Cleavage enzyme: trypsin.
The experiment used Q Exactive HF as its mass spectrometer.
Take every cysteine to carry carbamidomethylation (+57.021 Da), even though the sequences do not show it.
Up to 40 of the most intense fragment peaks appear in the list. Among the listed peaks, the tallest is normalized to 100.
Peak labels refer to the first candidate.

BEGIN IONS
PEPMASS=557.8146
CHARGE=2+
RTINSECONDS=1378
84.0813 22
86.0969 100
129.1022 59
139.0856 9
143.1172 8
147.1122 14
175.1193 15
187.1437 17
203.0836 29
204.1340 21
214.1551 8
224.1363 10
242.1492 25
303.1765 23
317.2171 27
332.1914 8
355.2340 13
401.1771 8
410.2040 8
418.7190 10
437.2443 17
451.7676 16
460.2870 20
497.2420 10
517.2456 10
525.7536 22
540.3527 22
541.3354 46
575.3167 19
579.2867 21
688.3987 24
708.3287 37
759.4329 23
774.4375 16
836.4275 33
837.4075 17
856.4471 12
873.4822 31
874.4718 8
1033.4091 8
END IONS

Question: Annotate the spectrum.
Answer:
147.11  y1 +K
332.19  y3 +GQ
460.29  y4 +K
575.32  y5 +D
688.40  y6 +I
759.43  y7 +A
873.48  y8 +N
437.24  y8++
242.15  b3 +AGI
129.10  y1-H2O
856.45  y8-NH3
224.14  b3-H2O
410.20  b5-NH3
214.16  a3
84.08  imm(K-NH3)
86.10  imm(L/I)

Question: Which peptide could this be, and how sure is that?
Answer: AGINAIDKGQK, 0.99

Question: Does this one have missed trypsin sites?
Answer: The number of missed sites is 1: after K8.

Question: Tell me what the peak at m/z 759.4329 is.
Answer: m/z 759.4329 is due to y7, that is, the last 7 residues (AIDKGQK), charge 1+.

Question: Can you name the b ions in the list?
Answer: b3.

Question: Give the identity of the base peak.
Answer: m/z: 86.0969 | Ion: imm(L/I) | Description: the immonium ion of leucine or isoleucine